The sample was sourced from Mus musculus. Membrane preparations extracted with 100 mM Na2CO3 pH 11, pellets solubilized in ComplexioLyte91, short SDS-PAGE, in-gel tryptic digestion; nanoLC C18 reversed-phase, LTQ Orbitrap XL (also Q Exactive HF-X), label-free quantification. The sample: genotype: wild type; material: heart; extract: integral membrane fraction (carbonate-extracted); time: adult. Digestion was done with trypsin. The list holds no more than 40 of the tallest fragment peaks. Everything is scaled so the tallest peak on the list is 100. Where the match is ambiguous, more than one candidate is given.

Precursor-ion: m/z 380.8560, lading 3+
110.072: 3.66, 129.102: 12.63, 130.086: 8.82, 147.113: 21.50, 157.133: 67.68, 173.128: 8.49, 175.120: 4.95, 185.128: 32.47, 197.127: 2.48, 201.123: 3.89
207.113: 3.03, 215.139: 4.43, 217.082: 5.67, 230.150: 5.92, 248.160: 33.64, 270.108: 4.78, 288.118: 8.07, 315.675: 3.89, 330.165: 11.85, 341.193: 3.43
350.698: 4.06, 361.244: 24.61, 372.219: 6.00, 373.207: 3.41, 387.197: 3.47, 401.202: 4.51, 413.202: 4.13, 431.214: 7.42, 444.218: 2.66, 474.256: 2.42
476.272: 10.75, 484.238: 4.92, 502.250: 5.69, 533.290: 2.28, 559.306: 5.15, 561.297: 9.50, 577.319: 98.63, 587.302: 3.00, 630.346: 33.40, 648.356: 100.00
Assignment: unidentified
Observed mass: 1139.546 Da